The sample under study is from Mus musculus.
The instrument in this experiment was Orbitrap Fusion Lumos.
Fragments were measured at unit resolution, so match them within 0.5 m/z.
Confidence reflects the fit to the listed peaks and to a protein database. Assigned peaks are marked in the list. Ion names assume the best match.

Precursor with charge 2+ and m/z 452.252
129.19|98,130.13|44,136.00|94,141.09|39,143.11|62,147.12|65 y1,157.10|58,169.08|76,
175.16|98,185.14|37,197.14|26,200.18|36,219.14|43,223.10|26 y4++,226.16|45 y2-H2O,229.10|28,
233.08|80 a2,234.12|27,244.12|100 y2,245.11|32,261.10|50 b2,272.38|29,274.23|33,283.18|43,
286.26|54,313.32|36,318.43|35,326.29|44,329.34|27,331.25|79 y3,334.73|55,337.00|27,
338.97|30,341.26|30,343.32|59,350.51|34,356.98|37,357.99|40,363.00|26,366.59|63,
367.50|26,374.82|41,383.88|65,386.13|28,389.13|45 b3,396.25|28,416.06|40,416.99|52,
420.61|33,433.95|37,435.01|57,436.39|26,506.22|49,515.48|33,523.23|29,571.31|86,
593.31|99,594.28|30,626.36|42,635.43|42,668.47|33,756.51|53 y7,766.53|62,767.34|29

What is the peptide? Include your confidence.
#1 M[Oxidation]LQAISPK (prob. 95%)

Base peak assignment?
What appears at m/z 244.12 is y2, namely the last 2 residues (PK), charge 1+.

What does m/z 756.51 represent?
That peak, m/z 756.51, is y7: the last 7 residues (LQAISPK), charge 1+.

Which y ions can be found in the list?
y1, y2, y3, y4 and y7.

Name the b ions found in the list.
b2 and b3.